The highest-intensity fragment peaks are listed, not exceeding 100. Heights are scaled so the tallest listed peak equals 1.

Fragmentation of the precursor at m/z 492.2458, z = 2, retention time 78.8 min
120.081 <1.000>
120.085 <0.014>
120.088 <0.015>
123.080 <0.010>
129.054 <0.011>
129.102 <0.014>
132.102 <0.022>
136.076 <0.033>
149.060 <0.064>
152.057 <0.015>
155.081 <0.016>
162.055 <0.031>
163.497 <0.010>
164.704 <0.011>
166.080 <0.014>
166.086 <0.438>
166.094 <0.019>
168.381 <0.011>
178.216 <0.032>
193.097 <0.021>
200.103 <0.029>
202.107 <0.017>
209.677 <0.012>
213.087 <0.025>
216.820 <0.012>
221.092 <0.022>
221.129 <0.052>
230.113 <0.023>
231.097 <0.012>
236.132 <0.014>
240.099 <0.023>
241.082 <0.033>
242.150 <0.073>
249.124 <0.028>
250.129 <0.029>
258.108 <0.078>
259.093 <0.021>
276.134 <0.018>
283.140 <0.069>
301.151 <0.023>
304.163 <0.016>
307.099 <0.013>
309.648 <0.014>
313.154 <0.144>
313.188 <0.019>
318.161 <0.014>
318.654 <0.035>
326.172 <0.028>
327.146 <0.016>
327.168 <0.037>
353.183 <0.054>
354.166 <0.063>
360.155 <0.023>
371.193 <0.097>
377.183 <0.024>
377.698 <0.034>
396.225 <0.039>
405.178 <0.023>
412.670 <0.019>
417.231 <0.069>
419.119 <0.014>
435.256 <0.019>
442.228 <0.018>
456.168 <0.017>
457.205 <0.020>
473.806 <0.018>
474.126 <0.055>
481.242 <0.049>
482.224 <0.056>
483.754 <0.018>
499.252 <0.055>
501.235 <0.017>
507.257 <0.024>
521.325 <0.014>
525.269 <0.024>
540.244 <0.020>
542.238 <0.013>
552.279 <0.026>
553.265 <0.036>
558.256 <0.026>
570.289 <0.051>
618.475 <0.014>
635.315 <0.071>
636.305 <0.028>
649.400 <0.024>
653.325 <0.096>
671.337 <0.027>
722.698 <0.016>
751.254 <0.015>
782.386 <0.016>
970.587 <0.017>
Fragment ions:
imm. F	120.081
y1	166.086
internal QA	200.103
internal TF-28	221.129
a2	230.113
b2-18	240.099
b2-17	241.082
internal IQ	242.150
internal TF	249.124
b2	258.108
internal QAT-18	283.140
internal QAT	301.151
y2	313.154
internal IQA	313.188
b3-18	353.183
b3-17	354.166
b3	371.193
internal EIQA	442.228
b4-18	481.242
b4-17	482.224
b4	499.252
b5-18	552.279
b5-17	553.265
b5	570.289
b6-18	653.325
b6	671.337
Best hit: QEIQATFF
Posterior probability: 0.99
Order taken from the database: Q1-E2

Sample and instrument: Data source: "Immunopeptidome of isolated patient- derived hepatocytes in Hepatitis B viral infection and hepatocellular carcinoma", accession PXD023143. This one is from Homo sapiens. Sample details: extract: HLA-I bound peptides (immunoprecipitation). The peptides went into the measurement without being digested by a protease. The instrument was Orbitrap Fusion Lumos, and the fragmentation method was HCD.